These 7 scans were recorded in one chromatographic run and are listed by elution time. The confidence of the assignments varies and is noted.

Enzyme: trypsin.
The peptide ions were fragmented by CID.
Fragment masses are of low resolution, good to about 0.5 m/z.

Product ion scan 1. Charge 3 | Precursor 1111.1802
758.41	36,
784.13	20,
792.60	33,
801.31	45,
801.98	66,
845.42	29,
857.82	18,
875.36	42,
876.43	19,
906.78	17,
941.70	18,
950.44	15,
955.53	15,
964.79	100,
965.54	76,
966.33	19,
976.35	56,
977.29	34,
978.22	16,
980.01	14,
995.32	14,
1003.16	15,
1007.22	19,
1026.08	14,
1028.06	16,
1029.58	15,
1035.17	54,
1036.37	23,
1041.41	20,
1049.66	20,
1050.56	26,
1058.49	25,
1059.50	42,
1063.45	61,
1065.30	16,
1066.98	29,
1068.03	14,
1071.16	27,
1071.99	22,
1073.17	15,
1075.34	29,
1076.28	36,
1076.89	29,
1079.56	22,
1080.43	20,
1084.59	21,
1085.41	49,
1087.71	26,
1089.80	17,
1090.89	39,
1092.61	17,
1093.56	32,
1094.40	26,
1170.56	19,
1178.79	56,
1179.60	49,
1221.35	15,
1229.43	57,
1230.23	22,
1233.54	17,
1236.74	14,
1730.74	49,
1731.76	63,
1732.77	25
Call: KSSVDIQSPEGGDN[+0.9840]SVPLSSIEQTPNEESSNV
Confidence: leaning
Marked peaks: 875.36: y8; 976.35: y9 +T; 1233.54: y11 +EQ; 1730.74: y16; 758.41: b7; 845.42: b8 +S; 801.31: b16²⁺; 950.44: b19²⁺ +PLS; 1178.79: b23²⁺; 1229.43: b24²⁺ +T; 876.43: y8 13C; 977.29: y9 13C; 1731.76: y16 13C

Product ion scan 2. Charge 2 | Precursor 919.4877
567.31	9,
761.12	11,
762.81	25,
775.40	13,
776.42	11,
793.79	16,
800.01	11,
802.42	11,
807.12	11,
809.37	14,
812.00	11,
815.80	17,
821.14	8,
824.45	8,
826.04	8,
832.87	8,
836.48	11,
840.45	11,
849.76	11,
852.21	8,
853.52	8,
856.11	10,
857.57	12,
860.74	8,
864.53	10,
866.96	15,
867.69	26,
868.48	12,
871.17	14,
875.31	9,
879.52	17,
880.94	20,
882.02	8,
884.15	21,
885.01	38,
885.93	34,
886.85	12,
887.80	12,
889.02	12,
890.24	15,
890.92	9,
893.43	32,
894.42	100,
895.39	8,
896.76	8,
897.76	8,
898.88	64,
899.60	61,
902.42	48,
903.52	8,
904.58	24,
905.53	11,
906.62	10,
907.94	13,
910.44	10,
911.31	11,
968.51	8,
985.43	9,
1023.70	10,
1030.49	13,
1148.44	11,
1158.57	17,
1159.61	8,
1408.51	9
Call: no confident match

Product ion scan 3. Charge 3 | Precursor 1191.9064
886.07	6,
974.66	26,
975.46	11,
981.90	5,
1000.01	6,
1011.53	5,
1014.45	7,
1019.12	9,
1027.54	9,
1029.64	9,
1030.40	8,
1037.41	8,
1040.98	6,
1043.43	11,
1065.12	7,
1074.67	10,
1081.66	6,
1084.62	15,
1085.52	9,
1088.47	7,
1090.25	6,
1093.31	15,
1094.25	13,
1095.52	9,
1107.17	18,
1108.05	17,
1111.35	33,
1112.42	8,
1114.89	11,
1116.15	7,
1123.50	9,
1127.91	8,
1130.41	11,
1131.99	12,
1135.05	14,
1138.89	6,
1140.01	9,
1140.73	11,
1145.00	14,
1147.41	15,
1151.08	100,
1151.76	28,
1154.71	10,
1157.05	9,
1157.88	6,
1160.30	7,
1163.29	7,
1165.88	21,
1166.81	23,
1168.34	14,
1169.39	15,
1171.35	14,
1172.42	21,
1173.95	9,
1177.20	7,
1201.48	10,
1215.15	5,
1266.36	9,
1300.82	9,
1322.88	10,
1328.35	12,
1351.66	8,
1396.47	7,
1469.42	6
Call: FGQDFSTFLEAGVEM[+15.9949]AGQAPSQEDRAQVVSNLK isolated at M+1
Confidence: doubtful
Other possibilities: FGQDFSTFLEAGVEM[+15.9949]AGQAPSQEDRAQVVSN[+0.9840]LK (doubtful); FGQDFSTFLEAGVEM[+15.9949]AGQ[+0.9840]APSQEDRAQVVSNLK (doubtful); FGQDFSTFLEAGVEM[+15.9949]AGQAPSQ[+0.9840]EDRAQVVSNLK (doubtful)
Marked peaks (best match): 1165.88: y22²⁺; 1201.48: y23²⁺ +A; 1043.43: b9; 1172.42: b10 +E

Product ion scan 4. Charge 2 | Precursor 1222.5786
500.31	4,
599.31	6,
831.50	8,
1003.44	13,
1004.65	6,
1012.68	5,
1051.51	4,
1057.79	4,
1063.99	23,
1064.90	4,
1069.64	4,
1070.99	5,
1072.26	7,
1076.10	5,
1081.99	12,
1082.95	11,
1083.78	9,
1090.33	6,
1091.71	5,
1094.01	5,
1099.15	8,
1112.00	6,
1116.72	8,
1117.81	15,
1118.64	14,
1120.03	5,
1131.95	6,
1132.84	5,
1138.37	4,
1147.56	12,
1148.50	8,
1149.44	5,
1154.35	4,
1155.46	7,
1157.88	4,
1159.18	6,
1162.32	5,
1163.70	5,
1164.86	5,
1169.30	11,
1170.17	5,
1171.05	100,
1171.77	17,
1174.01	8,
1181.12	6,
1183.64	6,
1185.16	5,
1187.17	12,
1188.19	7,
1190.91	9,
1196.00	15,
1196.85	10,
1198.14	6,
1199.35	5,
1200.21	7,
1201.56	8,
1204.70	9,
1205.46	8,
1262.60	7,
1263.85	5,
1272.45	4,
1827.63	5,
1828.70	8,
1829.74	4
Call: Q[+0.9840]QFLVYC[+57.0215]EIDGSGN[+0.9840]GWTVLQK
Confidence: tentative
Other possibilities: QQFLVYC[+57.0215]EIDGSGN[+0.9840]GWTVLQK isolated at M+1 (doubtful)
Either deamidation, or the instrument picked a heavier isotope.
Marked peaks (best match): 831.50: y7; 1003.44: y9 +GN[+0.9840]; 1147.56: y11 +GS; 1262.60: y12 +D; 1094.01: y19²⁺; 1069.64: b8; 500.31: b4-H2O; 599.31: b5-H2O; 1051.51: b8-H2O; 1828.70: a16; 1148.50: y11 13C

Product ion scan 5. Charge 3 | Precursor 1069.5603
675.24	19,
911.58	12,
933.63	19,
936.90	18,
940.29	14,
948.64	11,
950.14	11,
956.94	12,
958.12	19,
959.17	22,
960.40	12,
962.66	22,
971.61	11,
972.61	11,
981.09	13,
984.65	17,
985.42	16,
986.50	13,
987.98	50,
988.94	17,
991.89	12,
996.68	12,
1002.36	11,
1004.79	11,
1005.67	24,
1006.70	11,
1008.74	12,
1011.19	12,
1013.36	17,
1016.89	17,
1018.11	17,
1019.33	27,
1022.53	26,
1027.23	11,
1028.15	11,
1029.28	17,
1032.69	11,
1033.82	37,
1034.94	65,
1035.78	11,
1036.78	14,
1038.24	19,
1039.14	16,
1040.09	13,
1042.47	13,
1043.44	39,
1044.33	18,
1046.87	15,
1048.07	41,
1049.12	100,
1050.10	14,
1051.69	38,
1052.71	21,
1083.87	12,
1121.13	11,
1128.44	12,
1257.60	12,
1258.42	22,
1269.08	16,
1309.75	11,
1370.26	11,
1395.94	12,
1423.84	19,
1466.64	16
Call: [+57.0215]-LVAEVSLKNPLSDPLYDC[+57.0215]IFTVEGAGLTK
Confidence: doubtful
Marked peaks: 675.24: y7; 1022.53: y10 +FTV; 950.14: y17²⁺; 1036.78: b18²⁺; 1423.84: b13 or b26²⁺

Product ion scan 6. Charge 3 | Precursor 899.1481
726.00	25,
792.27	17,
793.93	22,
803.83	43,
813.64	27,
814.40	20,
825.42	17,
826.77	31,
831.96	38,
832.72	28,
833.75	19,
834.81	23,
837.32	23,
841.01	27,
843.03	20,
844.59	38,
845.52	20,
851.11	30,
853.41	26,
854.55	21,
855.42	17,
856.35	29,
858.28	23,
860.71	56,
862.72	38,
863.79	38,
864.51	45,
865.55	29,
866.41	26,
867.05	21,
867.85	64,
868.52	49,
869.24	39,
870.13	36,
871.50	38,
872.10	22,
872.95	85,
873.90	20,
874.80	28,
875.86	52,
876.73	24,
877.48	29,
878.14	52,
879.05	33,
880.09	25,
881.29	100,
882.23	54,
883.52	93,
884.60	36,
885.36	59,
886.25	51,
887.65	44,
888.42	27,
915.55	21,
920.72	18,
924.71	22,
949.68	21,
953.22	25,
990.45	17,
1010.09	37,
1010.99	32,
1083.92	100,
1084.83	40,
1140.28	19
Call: SLSQLFNGLGNLLSYVQNQVEKSR isolated at M+1
Confidence: leaning
Marked peaks: 726.00: y12²⁺; 867.85: y15²⁺ +GNL; 924.71: y16²⁺ +L; 953.22: y17²⁺ +G; 1010.09: y18²⁺ +N; 1083.92: y19²⁺ +F; 1140.28: y20²⁺ +L

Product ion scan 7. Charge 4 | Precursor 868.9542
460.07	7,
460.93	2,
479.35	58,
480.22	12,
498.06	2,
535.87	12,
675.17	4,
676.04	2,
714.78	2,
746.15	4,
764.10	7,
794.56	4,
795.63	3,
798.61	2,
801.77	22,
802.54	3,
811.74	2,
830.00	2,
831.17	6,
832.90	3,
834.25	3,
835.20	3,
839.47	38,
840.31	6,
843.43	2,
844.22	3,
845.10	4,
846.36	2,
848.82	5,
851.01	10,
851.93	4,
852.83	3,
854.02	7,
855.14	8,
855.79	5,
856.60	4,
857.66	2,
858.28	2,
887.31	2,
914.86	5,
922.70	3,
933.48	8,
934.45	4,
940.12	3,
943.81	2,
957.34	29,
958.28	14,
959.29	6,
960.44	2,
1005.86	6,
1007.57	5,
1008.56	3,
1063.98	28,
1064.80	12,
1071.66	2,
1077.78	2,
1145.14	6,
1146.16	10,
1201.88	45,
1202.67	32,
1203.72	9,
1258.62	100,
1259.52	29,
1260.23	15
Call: IETELRDIC[+57.0215]N[+0.9840]DVLSLLEKFLIPNASQPESK
Confidence: tentative
Other possibilities: IETELRDIC[+57.0215]NDVLSLLEKFLIPNASQPESK isolated at M+1 (doubtful); IETELR[+0.9840]DIC[+57.0215]NDVLSLLEKFLIPNASQPESK (doubtful)
Marked peaks (best match): 957.34: y9; 479.35: y9²⁺; 535.87: y10²⁺ +I; 851.01: y15²⁺; 1007.57: y18²⁺ +LSL; 1201.88: b20²⁺; 801.77: b20³⁺; 1258.62: b21²⁺ +I; 933.48: b24³⁺ +PNA; 843.43: y8-NH3; 839.47: b7-H2O or b21³⁺; 958.28: y9 13C